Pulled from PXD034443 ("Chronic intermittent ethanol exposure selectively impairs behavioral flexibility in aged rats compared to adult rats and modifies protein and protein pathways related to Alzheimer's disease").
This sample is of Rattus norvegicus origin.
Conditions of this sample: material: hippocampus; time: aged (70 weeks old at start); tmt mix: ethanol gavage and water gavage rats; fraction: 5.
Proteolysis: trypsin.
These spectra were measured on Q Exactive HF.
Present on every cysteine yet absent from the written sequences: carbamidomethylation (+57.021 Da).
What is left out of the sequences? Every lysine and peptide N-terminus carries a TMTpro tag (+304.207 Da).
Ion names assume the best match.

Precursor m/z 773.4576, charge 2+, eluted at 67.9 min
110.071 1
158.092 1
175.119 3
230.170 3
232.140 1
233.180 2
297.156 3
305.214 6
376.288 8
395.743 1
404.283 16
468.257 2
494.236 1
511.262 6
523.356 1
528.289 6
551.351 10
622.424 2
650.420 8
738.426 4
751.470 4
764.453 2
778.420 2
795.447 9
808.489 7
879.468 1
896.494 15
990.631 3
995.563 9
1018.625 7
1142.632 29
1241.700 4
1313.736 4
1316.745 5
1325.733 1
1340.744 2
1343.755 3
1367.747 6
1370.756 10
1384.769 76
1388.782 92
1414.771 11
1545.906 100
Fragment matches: y1+ 175.119, y2+ 232.140, y5+ 528.289, y7+ 738.426, y8+ 795.447, y9+ 896.494, y10+ 995.563, y11+ 1142.632, b1+ 404.283, b2+ 551.351, b3+ 650.420, b4+ 751.470, b5+ 808.489, b7+ 1018.625, y1-NH3+ 158.092, y5-NH3+ 511.262, y8-NH3+ 778.420, y9-NH3+ 879.468, a1+ 376.288, a2+ 523.356, a3+ 622.424, a7+ 990.631, precursor-H2O++ 764.453, precursor+ 1545.906, int. PAQ 297.156, tag ion 305.214
Best hit: VFVTGPLPAQGR
How sure: 99%
Other contenders: nothing close
Modified residues: only the fixed ones | Molecular formula: C65[13C]7H117N17[15N]2O18 | Calculated monoisotopic mass: 1544.9000 Da | Mass error: +0.4 ppm | Share of listed intensity explained: 54% | Backbone bonds with an ion: 8 of 11 | Taxon: Rattus norvegicus | Measured neutral mass: 1544.901 Da